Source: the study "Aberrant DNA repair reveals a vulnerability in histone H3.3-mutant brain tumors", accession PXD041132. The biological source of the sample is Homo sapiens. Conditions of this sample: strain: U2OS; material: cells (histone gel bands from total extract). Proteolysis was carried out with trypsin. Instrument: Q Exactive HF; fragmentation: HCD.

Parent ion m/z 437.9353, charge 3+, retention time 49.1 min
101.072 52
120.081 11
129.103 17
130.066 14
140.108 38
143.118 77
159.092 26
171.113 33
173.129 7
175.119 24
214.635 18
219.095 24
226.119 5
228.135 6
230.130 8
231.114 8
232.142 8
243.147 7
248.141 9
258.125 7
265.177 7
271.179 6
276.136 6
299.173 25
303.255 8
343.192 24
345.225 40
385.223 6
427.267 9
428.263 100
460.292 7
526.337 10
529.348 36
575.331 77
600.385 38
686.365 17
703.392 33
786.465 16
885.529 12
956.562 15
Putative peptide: LNKAVWAK(+56.03)GIR
Estimated probability: 90%
Modified residues: propionylation on K8
Calculated monoisotopic mass: 1310.7823 Da
Mass error: +1.4 ppm
Share of listed intensity explained: 28%
Cleavages seen: 8 of 10
Observed mass: 1310.784 Da
Order not shown by the fragments: L1-N2, G9-I10
Assignments: 159.092 -> immonium W | 175.119 -> y1 | 228.135 -> b2 | 265.177 -> y4(2+) | 271.179 -> y2-17 | 345.225 -> y3 | 385.223 -> y6-17(2+) | 427.267 -> b4 | 526.337 -> b5 | 529.348 -> y4 | 600.385 -> y5 | 786.465 -> y6 | 885.529 -> y7 | 956.562 -> y8